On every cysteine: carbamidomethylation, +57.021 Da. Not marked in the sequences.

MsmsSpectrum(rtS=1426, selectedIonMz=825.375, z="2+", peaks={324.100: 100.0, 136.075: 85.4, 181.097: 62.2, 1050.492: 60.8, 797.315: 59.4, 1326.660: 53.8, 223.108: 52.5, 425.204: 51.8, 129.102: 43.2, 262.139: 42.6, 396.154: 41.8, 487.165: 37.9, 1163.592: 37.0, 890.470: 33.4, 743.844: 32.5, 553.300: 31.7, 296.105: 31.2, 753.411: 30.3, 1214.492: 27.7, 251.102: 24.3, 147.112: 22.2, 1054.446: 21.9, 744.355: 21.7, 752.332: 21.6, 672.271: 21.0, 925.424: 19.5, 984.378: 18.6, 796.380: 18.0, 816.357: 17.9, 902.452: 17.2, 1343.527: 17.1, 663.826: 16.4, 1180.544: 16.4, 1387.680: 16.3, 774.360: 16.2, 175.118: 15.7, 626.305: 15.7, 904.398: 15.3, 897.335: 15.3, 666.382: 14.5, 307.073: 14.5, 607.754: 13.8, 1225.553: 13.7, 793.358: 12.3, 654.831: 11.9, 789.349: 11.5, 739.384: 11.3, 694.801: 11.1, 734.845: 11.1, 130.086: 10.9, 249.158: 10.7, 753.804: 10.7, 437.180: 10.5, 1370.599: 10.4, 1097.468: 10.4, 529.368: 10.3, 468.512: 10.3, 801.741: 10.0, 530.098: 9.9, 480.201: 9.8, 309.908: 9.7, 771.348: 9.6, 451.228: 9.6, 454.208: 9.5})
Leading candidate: YCYICHSLKYDK (confidence 99%)
Monoisotopic mass: 1648.7378 Da
Matched intensity: 56%
Backbone bonds with an ion: 11 of 11
Identified fragments: 129.102 is y1-H2O; 130.086 is y1-NH3; 136.075 is Imm-Y; 147.112 is y1; 262.139 is y2; 296.105 is a2; 324.100 is b2; 425.204 is y3; 487.165 is b3; 553.300 is y4; 654.831 is y10-H2O++; 663.826 is y10++; 666.382 is y5; 694.801 is b10++; 734.845 is y11-H2O++; 743.844 is y11++; 752.332 is b11++; 753.411 is y6; 816.357 is precursor-H2O++; 890.470 is y7; 897.335 is b6; 984.378 is b7; 1050.492 is y8; 1097.468 is b8; 1163.592 is y9; 1225.553 is b9; 1326.660 is y10; 1370.599 is b10-H2O

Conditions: The experiment used HCD for fragmentation. The peptides are synthetic standards.